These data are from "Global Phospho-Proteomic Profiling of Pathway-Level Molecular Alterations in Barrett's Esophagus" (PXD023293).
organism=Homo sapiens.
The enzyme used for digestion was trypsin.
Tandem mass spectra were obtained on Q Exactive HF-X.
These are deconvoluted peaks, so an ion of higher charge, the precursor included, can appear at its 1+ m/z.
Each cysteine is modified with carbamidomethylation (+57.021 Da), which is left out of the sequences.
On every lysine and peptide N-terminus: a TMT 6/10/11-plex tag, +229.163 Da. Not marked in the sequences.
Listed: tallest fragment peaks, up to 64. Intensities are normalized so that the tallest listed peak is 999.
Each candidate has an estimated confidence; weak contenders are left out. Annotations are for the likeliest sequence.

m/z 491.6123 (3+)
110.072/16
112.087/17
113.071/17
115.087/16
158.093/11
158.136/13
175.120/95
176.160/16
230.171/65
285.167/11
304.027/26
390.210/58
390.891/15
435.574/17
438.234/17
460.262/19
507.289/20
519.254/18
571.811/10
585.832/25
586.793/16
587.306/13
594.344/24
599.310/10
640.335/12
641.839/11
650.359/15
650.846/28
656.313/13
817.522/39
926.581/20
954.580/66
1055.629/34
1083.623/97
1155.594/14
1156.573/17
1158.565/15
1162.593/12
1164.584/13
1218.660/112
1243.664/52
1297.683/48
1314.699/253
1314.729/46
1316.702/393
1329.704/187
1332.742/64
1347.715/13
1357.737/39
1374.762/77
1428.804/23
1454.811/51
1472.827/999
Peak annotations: y1 at 175.120; y3 at 390.210; y4 at 519.254; y5 at 656.313; y6^2 at 507.289; y7^2 at 571.811; b2 at 460.262; b3 at 817.522; b4 at 954.580; b5 at 1083.623; b6^2 at 585.832; y1-17 at 158.093; y2-18 at 285.167; a4 at 926.581; a5 at 1055.629; p at 1472.827; Imm-H at 110.072; Imm-R-17 at 112.087; cleaved tag at 230.171
Match: TEKHESQR
Match confidence: 0.90
Modifications: only the fixed ones
Formula: C56[13C]8H107N17[15N]2O20
Precursor mass error: +0.1 ppm
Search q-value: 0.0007